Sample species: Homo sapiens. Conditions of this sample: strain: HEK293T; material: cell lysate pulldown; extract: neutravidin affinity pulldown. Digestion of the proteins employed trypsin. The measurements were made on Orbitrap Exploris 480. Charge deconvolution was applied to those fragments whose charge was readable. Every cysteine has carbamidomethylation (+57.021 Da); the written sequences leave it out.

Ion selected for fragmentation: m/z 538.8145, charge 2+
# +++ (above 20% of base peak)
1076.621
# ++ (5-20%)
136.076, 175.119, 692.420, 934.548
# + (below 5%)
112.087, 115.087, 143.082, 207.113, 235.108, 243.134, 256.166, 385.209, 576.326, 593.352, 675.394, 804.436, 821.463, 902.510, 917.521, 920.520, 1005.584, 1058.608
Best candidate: AALEVYVRR
Probability correct: 0.99
Other contenders: nothing close
Monoisotopic mass: 1075.6138 Da | Intensity explained: 93% | Bonds covered: 6 of 8 | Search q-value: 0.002 | Neutral mass: 1075.614 Da
Annotated peaks: 112.087 (imm R-17) | 115.087 (a2) | 136.076 (imm Y) | 143.082 (b2) | 175.119 (y1) | 256.166 (b3) | 385.209 (b4) | 576.326 (y4-17) | 593.352 (y4) | 675.394 (y5-17) | 692.420 (y5) | 804.436 (y6-17) | 821.463 (y6) | 902.510 (b8) | 917.521 (y7-17) | 934.548 (y7) | 1005.584 (y8) | 1076.621 (precursor)